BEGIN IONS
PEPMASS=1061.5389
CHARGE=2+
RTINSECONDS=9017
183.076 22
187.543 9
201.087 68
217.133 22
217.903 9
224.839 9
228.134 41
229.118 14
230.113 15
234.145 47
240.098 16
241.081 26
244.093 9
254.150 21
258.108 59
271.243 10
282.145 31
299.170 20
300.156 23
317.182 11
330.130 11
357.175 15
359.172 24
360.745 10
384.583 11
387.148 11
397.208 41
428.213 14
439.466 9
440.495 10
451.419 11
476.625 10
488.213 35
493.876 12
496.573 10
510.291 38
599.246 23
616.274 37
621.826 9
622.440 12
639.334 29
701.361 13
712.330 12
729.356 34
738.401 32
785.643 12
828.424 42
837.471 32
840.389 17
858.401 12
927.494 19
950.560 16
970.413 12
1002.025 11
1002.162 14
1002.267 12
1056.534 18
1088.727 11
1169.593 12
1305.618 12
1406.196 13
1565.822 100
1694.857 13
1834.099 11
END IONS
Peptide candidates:
- EAVQEPFNEQLVVELYSK (0.99)
Chemical formula: C96H148N22O32 | Precursor error: +0.1 ppm | Explained intensity: 50% | Bonds covered: 11 of 17 | Taxon: Chlorobaculum tepidum | Neutral mass: 2121.063 Da | Residues whose order the peaks leave open: E1-A2, P6-Q10, S17-K18
Peak identities:
* 183.076 = b2-H2O
* 201.087 = b2
* 234.145 = y2
* 282.145 = b3-H2O
* 299.170 = int(AVQ)
* 300.156 = b3
* 357.175 = int(VQE)
* 359.172 = int(PFN)
* 397.208 = y3
* 428.213 = b4
* 488.213 = int(EPFN)
* 510.291 = y4
* 616.274 = int(PFNEQ)
* 639.334 = y5
* 729.356 = int(PFNEQL)
* 738.401 = y6
* 837.471 = y7
* 950.560 = y8
* 1565.822 = y13
* 1694.857 = y14

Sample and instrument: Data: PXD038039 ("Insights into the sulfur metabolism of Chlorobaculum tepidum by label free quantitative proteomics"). The analysed material came from Chlorobaculum tepidum TLS. The sample: material: whole cell lysate; time: 20 hours post incubation. Protein digestion was performed with trypsin. Precursors were fragmented using HCD.